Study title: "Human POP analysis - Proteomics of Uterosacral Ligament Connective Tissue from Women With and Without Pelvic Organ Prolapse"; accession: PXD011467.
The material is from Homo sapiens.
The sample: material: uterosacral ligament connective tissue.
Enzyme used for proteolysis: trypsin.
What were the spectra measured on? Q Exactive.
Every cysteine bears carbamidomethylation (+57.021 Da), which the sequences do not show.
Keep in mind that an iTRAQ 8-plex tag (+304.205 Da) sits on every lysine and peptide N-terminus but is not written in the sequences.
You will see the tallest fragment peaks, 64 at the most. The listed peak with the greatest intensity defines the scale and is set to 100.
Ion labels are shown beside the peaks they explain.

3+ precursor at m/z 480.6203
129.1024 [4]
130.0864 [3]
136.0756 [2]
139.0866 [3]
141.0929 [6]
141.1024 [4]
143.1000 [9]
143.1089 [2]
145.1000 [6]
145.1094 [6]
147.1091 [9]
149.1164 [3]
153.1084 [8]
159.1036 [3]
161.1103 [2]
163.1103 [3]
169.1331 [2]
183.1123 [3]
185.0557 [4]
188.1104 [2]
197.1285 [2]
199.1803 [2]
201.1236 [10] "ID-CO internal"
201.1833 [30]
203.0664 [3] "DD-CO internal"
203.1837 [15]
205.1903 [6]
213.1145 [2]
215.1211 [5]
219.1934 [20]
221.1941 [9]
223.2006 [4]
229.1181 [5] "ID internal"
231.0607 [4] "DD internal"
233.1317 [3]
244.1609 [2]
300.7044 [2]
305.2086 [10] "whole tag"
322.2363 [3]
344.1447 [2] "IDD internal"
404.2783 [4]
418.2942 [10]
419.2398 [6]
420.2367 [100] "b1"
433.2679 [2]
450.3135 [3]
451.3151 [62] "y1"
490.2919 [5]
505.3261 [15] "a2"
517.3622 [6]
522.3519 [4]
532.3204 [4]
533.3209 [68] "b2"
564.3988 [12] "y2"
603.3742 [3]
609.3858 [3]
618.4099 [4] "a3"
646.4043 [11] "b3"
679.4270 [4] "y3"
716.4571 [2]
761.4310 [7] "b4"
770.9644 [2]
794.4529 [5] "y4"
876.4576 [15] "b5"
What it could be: {"DLIDDLK": "low", "DLLDDLK": "low"}
I/L variants: identical fragment masses.
Measured neutral mass: 1438.839 Da